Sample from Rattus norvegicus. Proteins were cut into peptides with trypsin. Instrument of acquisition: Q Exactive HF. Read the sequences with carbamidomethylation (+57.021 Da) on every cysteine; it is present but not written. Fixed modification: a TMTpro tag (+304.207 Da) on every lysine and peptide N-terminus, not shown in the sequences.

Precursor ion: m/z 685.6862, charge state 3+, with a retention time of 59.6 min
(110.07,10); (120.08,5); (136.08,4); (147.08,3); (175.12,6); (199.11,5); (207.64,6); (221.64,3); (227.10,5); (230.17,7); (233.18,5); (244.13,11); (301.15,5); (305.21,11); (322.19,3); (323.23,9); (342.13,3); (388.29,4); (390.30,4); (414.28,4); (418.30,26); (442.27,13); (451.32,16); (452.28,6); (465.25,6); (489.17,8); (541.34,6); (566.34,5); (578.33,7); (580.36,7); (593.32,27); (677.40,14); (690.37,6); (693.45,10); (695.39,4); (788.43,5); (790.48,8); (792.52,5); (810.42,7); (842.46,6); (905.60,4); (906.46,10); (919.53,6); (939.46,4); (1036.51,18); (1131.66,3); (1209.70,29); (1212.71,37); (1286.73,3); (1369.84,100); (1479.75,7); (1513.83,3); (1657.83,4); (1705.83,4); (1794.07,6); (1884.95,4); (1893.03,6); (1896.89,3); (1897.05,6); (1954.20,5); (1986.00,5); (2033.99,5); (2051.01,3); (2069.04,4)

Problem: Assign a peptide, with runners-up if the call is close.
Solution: IPM(+15.99)EDIPEDEDK - near certain, 99%

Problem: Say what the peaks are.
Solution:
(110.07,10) ?; (120.08,5) ?; (136.08,4) ?; (147.08,3) ?; (175.12,6) ?; (199.11,5) ?; (207.64,6) ?; (221.64,3) ?; (227.10,5) ?; (230.17,7) ?; (233.18,5) ?; (244.13,11) ?; (301.15,5) ?; (305.21,11) whole tag; (322.19,3) ?; (323.23,9) ?; (342.13,3) ?; (388.29,4) ?; (390.30,4) a1; (414.28,4) ?; (418.30,26) b1; (442.27,13) ?; (451.32,16) y1; (452.28,6) ?; (465.25,6) ?; (489.17,8) ?; (541.34,6) ?; (566.34,5) y2; (578.33,7) ?; (580.36,7) ?; (593.32,27) ?; (677.40,14) ?; (690.37,6) ?; (693.45,10) ?; (695.39,4) y3; (788.43,5) ?; (790.48,8) ?; (792.52,5) ?; (810.42,7) y4; (842.46,6) b5-CH4SO; (905.60,4) ?; (906.46,10) b5; (919.53,6) ?; (939.46,4) y5; (1036.51,18) y6; (1131.66,3) ?; (1209.70,29) ?; (1212.71,37) ?; (1286.73,3) ?; (1369.84,100) ?; (1479.75,7) ?; (1513.83,3) ?; (1657.83,4) ?; (1705.83,4) ?; (1794.07,6) ?; (1884.95,4) ?; (1893.03,6) ?; (1896.89,3) ?; (1897.05,6) ?; (1954.20,5) ?; (1986.00,5) ?; (2033.99,5) ?; (2051.01,3) ?; (2069.04,4) ?

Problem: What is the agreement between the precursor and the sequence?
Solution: The computed m/z is 685.6864; the error is therefore -0.3 ppm.

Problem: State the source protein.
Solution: 1-acyl-sn-glycerol-3-phosphate acyltransferase delta (Agpat4, Q924S1), residues 258 to 269.

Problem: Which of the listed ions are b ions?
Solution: b1 and b5.

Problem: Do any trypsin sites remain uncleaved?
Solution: Zero missed sites.